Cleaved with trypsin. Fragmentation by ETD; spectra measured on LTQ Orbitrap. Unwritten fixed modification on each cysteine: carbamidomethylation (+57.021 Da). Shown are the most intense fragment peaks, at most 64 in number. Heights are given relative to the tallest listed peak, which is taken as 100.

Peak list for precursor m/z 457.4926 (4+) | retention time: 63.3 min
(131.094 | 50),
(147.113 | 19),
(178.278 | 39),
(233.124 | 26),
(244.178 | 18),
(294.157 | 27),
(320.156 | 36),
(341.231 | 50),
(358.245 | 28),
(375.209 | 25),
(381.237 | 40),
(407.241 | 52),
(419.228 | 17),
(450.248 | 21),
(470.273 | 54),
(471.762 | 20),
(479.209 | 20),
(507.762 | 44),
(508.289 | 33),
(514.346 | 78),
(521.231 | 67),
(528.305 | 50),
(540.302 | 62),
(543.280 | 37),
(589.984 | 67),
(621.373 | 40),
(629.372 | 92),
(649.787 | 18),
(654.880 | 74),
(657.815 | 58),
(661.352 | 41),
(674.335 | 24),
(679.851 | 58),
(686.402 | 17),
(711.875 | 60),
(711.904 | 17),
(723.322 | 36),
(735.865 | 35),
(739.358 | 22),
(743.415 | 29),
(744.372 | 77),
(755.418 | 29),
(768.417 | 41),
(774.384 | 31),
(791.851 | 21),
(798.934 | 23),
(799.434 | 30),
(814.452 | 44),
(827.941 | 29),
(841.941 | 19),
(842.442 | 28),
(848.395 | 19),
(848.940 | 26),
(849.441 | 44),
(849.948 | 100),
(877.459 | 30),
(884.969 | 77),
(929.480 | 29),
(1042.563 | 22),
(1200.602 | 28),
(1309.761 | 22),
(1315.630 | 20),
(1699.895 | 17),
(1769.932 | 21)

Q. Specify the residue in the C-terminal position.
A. The residue is lysine (K).

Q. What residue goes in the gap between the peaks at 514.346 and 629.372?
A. Gap: 115.026 | Match: aspartate (D) | Residue mass: 115.027

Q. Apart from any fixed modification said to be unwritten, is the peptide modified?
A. None.

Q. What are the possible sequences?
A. QLVRDNADLRCELPK
Reliability: 0.99

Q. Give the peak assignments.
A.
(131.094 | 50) z1+,
(147.113 | 19) y1+,
(178.278 | 39) ?,
(233.124 | 26) ?,
(244.178 | 18) ?,
(294.157 | 27) ?,
(320.156 | 36) ?,
(341.231 | 50) z3+,
(358.245 | 28) c3+,
(375.209 | 25) ?,
(381.237 | 40) ?,
(407.241 | 52) ?,
(419.228 | 17) ?,
(450.248 | 21) z7++,
(470.273 | 54) z4+,
(471.762 | 20) ?,
(479.209 | 20) ?,
(507.762 | 44) z8++,
(508.289 | 33) ?,
(514.346 | 78) c4+,
(521.231 | 67) ?,
(528.305 | 50) ?,
(540.302 | 62) ?,
(543.280 | 37) z9++,
(589.984 | 67) ?,
(621.373 | 40) ?,
(629.372 | 92) c5+,
(649.787 | 18) ?,
(654.880 | 74) ?,
(657.815 | 58) z11++,
(661.352 | 41) ?,
(674.335 | 24) ?,
(679.851 | 58) c11++,
(686.402 | 17) ?,
(711.875 | 60) ?,
(711.904 | 17) ?,
(723.322 | 36) ?,
(735.865 | 35) z12++,
(739.358 | 22) ?,
(743.415 | 29) c6+,
(744.372 | 77) c12++,
(755.418 | 29) ?,
(768.417 | 41) ?,
(774.384 | 31) ?,
(791.851 | 21) ?,
(798.934 | 23) ?,
(799.434 | 30) ?,
(814.452 | 44) c7+,
(827.941 | 29) ?,
(841.941 | 19) z14++,
(842.442 | 28) z14++ iso1,
(848.395 | 19) ?,
(848.940 | 26) ?,
(849.441 | 44) c14++,
(849.948 | 100) ?,
(877.459 | 30) ?,
(884.969 | 77) ?,
(929.480 | 29) c8+,
(1042.563 | 22) c9+,
(1200.602 | 28) z10+H+,
(1309.761 | 22) ?,
(1315.630 | 20) z11+H+,
(1699.895 | 17) ?,
(1769.932 | 21) ?

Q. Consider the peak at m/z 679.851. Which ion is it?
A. For m/z 679.851, the assignment is c11++: the first 11 residues (QLVRDNADLRC), charge 2+.

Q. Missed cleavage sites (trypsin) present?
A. Yes: after R4 and R10 (2 in all).

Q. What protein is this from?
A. Kinesin-1 heavy chain (Kif5b, Q61768), residues 848 to 862 (not unique: other genes encoding it, 4).

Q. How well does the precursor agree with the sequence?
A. By calculation the m/z is 457.4940, which means an error of -3.0 ppm.